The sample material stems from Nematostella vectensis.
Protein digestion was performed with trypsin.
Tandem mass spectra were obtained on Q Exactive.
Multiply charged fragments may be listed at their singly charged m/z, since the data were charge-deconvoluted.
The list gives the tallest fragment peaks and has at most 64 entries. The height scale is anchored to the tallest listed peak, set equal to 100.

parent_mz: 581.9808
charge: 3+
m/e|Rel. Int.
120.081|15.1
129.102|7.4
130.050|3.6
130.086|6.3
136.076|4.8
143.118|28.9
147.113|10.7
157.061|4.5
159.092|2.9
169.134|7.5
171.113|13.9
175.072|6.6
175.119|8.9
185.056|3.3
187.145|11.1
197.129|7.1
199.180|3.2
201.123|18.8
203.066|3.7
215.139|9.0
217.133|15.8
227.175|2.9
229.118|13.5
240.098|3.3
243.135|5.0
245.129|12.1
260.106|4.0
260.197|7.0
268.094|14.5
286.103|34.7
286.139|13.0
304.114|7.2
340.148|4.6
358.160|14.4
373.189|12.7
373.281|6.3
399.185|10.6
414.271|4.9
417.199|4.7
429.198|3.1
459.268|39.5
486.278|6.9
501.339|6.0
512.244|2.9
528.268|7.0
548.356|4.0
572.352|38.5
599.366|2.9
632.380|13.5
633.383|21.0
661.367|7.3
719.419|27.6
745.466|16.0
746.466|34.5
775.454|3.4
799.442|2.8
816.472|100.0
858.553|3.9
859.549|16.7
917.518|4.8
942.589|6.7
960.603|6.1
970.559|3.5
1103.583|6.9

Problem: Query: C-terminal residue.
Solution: Arginine, written R.

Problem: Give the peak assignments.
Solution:
mz,ion
175.12,y(1)+
459.27,y(4)+
572.35,y(5)+
719.42,y(6)+
816.47,y(7)+
917.52,y(8)+
1103.58,y(10)+
171.11,b(2)+
286.14,b(3)+
528.27,b(5)+
799.44,y(7)-NH3+
143.12,a(2)+
201.12,int. DL-CO
215.14,int. LE-CO
217.13,int. PF-CO
229.12,int. DL
243.14,int. LE
245.13,int. PF
340.15,int. DLE-H2O
358.16,int. DLE
429.20,int. ELDA
120.08,imm. F

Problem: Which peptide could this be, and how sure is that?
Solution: AVDLELDATPFLGNIR
Probability correct: 0.99

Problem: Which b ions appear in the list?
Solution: b2, b3 and b5.

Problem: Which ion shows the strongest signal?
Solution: You are looking at y(7)+ at m/z 816.472, which corresponds to the last 7 residues (PFLGNIR), charge 1+.

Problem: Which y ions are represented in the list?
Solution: y1, y4, y5, y6, y7, y8 and y10.

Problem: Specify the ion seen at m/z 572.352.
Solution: m/z 572.352 is due to y(5)+, that is, the last 5 residues (LGNIR), charge 1+.